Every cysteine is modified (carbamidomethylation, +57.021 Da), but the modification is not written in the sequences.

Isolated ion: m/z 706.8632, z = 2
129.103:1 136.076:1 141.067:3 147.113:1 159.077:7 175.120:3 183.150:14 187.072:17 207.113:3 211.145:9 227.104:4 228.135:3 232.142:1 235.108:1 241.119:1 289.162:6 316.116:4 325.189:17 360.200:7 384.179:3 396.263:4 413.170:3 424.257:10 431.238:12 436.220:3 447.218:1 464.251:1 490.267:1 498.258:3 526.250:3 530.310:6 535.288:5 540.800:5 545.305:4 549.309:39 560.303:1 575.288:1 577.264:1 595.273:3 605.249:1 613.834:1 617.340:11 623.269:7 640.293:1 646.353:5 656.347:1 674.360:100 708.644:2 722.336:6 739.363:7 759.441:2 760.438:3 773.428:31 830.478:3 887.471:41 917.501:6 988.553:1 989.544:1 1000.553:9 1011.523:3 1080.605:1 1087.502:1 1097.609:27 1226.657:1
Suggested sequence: GEEPLNVGSVAAGGR (0.99)
Elemental formula: C58H97N19O22
Error: +4.5 ppm
Intensity explained: 85%
Bond coverage: 13 of 14
Source protein: Histidine--tRNA ligase, mitochondrial (HARS2, P49590)
Protein positions: 349-363
Species: Homo sapiens
Observed mass: 1411.712 Da
Order not fixed by the main ion series: G1-E2
Fragment matches:
mz,ion
674.360,y8
887.471,y10
549.309,y12^2
773.428,y9
1097.609,y12
325.189,int(PLN)
187.072,b2
183.150,int(PL-CO)
431.238,y5
617.340,y7
424.257,int(PLNV)
211.145,int(PL)
1000.553,y11
360.200,y4
739.363,b7
159.077,a2
623.269,b6-NH3
722.336,b7-NH3
530.310,y6
289.162,y3
540.800,y12-NH3^2
316.116,b3
227.104,int(EP)
175.120,y1
228.135,int(LN)
413.170,b4
526.250,b5
498.258,a5
1226.657,y13
640.293,b6
613.834,y13^2
232.142,y2
656.347,y8-H2O

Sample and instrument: Sample species: Homo sapiens. The fragments were produced by HCD.